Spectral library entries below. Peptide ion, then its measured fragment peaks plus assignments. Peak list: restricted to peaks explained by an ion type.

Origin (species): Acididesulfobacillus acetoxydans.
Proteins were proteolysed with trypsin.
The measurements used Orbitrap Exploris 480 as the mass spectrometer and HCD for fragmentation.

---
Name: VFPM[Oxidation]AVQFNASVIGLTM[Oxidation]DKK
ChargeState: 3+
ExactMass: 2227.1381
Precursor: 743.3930
mz: [104.054, 120.082, 129.103, 147.114, 219.151, 245.099, 247.146, 275.211, 316.135, 415.202, 461.262, 543.263, 638.318, 661.344, 720.386, 751.407, 775.419, 784.417, 808.431, 869.465, 903.501, 921.510, 959.513, 991.511, 1020.590, 1107.616]
i: [13, 97, 36, 14, 65, 23, 21, 23, 26, 29, 32, 30, 28, 60, 13, 13, 15, 17, 100, 19, 14, 64, 38, 35, 20, 26]
assignment: ["imm(M)", "imm(F)", "y1-H2O", "y1", "a2", "internal PM[Oxidation]", "b2", "y2", "internal PM[Oxidation]A", "internal PM[Oxidation]AV", "y8++", "internal PM[Oxidation]AVQ", "y5", "b6", "y13++", "y6", "y14-H2O++", "y14++", "y7", "y16++", "y8-H2O", "y8", "y18-CH4SO++", "y18++", "y9", "y10"]
Confidence in the match: almost certain

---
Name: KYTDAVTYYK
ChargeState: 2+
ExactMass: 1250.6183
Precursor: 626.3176
mz: [101.108, 129.103, 130.087, 136.076, 147.114, 265.119, 274.156, 275.142, 292.168, 310.178, 387.185, 451.185, 473.240, 508.237, 574.292, 579.282, 617.315, 617.811, 673.356, 678.343, 744.392, 761.382, 779.384, 859.432, 942.454, 960.472, 1105.515, 1123.538]
i: [4, 100, 9, 48, 21, 3, 4, 3, 13, 19, 3, 3, 11, 4, 19, 3, 12, 18, 7, 6, 15, 6, 9, 13, 13, 54, 7, 43]
assignment: ["a1", "y1-H2O", "y1-NH3", "imm(Y)", "y1", "internal YT", "b2-H2O", "b2-NH3", "b2", "y2", "internal TDAV", "internal YTDA", "y3", "b4", "y4", "b5", "p-H2O++", "p-NH3++", "y5", "b6", "y6", "b7-H2O", "b7", "y7", "b8", "y8", "b9", "y9"]
Confidence in the match: almost certain

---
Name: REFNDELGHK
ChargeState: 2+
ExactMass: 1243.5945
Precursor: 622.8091
mz: [101.107, 110.072, 120.082, 129.103, 130.087, 147.114, 266.163, 284.174, 341.197, 454.277, 535.753, 549.750, 550.252, 583.314, 613.802, 662.292, 791.328, 904.423, 933.440, 944.423, 961.437, 1098.503]
i: [8, 100, 8, 76, 12, 38, 14, 21, 11, 10, 38, 11, 13, 10, 73, 25, 41, 24, 9, 12, 74, 18]
assignment: ["imm(K)", "imm(H)", "imm(F)", "y1-H2O", "y1-NH3", "y1", "y2-H2O", "y2", "y3", "y4", "y9-H2O++", "b9++", "b9++ M+1", "y5", "p-H2O++", "b5", "b6", "b7", "a8", "b8-NH3", "b8", "b9"]
Confidence in the match: almost certain

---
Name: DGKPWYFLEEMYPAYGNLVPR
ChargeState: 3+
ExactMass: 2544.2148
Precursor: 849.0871
mz: [102.056, 104.054, 120.082, 136.076, 141.104, 169.099, 255.147, 259.096, 272.174, 332.162, 371.245, 447.204, 493.775, 504.254, 584.293, 655.392, 747.347, 818.456, 889.494, 894.415, 986.545, 1007.504, 1149.617, 1265.599, 1396.642, 1559.704]
i: [7, 13, 7, 50, 9, 11, 6, 6, 14, 7, 7, 5, 30, 6, 8, 18, 8, 19, 22, 9, 100, 10, 11, 18, 12, 6]
assignment: ["imm(E)", "imm(M)", "imm(F)", "imm(Y)", "internal PA-CO", "internal PA", "y2-NH3", "internal EE", "y2", "internal YPA", "y3", "internal PWY", "y9++", "b8++", "b5", "y6", "b6", "y7", "y8", "b7", "y9", "b8", "y10", "b10", "b11", "b12"]
Confidence in the match: almost certain

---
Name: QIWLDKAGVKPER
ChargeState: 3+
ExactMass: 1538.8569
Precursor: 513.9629
mz: [101.072, 129.067, 159.092, 175.120, 214.156, 224.141, 242.151, 244.130, 272.177, 300.172, 378.724, 401.216, 411.206, 428.241, 433.582, 433.918, 442.771, 500.285, 507.959, 508.291, 529.311, 556.828, 628.379, 638.335, 641.357, 649.867, 685.402, 706.409, 756.441, 884.532, 999.569]
i: [6, 9, 43, 17, 45, 14, 11, 8, 13, 5, 15, 47, 11, 13, 13, 16, 25, 35, 73, 100, 19, 49, 7, 7, 11, 81, 31, 5, 28, 7, 12]
assignment: ["a1", "internal AG", "imm(W)", "y1", "a2", "b2-H2O", "b2", "internal DK", "internal IW-CO", "internal IW", "y7++", "y3", "b3-NH3", "b7++", "y11+++", "y11+++ M+1", "y8++", "y9++", "p-H2O+++", "p-NH3+++", "y4", "y10++", "y5", "b5-H2O", "y11-NH3++", "y11++", "y6", "y12++", "y7", "y8", "y9"]
Confidence in the match: almost certain